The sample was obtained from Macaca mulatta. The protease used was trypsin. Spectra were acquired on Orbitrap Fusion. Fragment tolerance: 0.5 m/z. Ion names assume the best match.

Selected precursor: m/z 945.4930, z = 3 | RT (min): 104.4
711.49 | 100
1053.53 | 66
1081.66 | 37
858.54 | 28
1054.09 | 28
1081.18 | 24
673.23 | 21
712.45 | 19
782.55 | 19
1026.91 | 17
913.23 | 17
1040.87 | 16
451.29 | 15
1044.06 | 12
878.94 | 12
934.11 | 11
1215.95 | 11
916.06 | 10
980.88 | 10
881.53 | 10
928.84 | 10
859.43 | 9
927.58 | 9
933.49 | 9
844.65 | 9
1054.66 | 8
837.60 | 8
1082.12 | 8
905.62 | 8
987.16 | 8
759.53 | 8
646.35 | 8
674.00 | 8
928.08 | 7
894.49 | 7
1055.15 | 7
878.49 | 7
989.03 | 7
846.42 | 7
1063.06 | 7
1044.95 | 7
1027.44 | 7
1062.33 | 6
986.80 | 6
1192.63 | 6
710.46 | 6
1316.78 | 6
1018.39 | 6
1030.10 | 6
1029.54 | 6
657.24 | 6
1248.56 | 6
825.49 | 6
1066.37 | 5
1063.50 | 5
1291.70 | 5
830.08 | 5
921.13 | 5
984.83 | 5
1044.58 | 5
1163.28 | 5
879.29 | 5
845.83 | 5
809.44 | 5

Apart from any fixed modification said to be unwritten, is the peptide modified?
Yes, it carries a TMTpro tag on the N-terminus and a TMTpro tag on K21.

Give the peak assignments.
451.29 = y1 +K(+304.21); 711.49 = y3 +PY; 782.55 = y4 +A; 989.03 = y15²⁺; 646.35 = b4; 759.53 = b5 +L; 858.54 = b6 +V; 1215.95 = b9 +GNW; 1316.78 = b10 +T; 1026.91 = b17²⁺; 1192.63 = b20²⁺ +APY; 881.53 = b14-H2O²⁺; 1053.53 = b18-H2O²⁺; 712.45 = y3 M+1; 859.43 = b6 M+1

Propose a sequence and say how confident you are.
(+304.21)-GQGVLVGNWTGDYQDGTAPYK(+304.21) (confidence 0.99)

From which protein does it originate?
Protein-glutamine gamma-glutamyltransferase 4 (TGM4, A0A5F8AHV0), residues 225 to 245 (shared; other genes: 1).